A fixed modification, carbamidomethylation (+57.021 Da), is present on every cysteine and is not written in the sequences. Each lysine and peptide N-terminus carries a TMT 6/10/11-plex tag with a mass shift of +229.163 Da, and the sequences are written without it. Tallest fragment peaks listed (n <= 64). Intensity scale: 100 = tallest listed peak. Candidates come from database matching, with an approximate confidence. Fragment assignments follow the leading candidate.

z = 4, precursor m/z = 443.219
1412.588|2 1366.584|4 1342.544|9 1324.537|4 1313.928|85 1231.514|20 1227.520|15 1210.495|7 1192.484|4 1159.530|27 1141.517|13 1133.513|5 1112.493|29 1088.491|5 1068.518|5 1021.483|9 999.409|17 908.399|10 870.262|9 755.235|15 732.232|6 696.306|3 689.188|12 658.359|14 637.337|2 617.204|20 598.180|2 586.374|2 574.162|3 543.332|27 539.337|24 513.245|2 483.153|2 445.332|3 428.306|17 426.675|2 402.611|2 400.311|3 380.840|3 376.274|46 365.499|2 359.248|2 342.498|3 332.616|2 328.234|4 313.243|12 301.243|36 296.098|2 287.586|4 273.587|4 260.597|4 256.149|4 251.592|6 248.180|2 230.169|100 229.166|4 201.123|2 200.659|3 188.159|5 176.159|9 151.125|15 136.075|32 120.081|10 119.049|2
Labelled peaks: 376.27 = y1, 539.34 = y2, 426.68 = y4^2+, 999.41 = y5, 1112.49 = y6, 1227.52 = y7, 1342.54 = y8, 428.31 = b2, 543.33 = b3, 658.36 = b4, 1231.51 = b8, 359.25 = y1-NH3, 1210.50 = y7-NH3, 1324.54 = y8-H2O, 301.24 = a1, 400.31 = a2, 574.16 = IFCD[+37.9469] internal, 120.08 = F immonium, 136.08 = Y immonium, 230.17 = cleaved tag
Candidate peptides:
* VVDDIFCDYK plus a calcium ion in place of two protons (+37.947 Da), site not determined	90%
Protein: PLAC domain-containing protein (NEMVEDRAFT_v1g99266, A7RZX8)
Protein positions: 279-288
Taxon: Nematostella vectensis
Neutral mass: 1768.847 Da

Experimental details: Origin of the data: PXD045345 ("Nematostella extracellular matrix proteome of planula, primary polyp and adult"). Organism of origin: Nematostella vectensis. Sample conditions: material: decellularized mesoglea (extracellular matrix). For digestion, trypsin was used. Measurements were performed with Q Exactive as the instrument.